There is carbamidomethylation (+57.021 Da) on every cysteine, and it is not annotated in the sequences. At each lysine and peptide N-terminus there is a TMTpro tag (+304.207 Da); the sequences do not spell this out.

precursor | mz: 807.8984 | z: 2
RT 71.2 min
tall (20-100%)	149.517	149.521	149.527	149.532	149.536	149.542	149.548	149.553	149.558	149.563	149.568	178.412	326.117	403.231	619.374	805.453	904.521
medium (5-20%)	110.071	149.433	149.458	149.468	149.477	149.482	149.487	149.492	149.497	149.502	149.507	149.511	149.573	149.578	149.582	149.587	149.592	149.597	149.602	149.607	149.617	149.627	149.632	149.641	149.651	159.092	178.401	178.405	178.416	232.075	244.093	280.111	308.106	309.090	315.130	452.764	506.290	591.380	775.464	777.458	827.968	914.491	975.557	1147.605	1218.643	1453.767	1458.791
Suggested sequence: SNIWVAGDAACF [99%]
Theoretical neutral mass: 1613.7833 Da; Error: -0.6 ppm; Bonds covered: 8 of 11; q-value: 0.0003; Protein: Apoptosis-inducing factor 1, mitochondrial (AIFM1, O95831); Location: 431-442; Species: Homo sapiens; Observed mass: 1613.782 Da; Cleavage: one end was not made by the enzyme
Assigned peaks: 159.092 -> immonium W, 244.093 -> internal-AGD, 308.106 -> y2-H2O, 315.130 -> internal-AGDA, 326.117 -> y2, 506.290 -> b2, 591.380 -> a3, 619.374 -> b3, 777.458 -> a4, 805.453 -> b4, 904.521 -> b5, 975.557 -> b6, 1147.605 -> b8, 1218.643 -> b9

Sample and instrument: The sample was sourced from Homo sapiens. Sample details: strain: HCT116; material: cell lysate; extract: soluble fraction after 48-58 °C heat gradient; multiplexed treatments: water control, O-acetyl-ADP-ribose, ADP-ribose, nicotinamide, NAD, AMP (1 mM each). The proteins underwent trypsin digestion. Mass spectrometer Orbitrap Fusion Lumos, fragmentation HCD.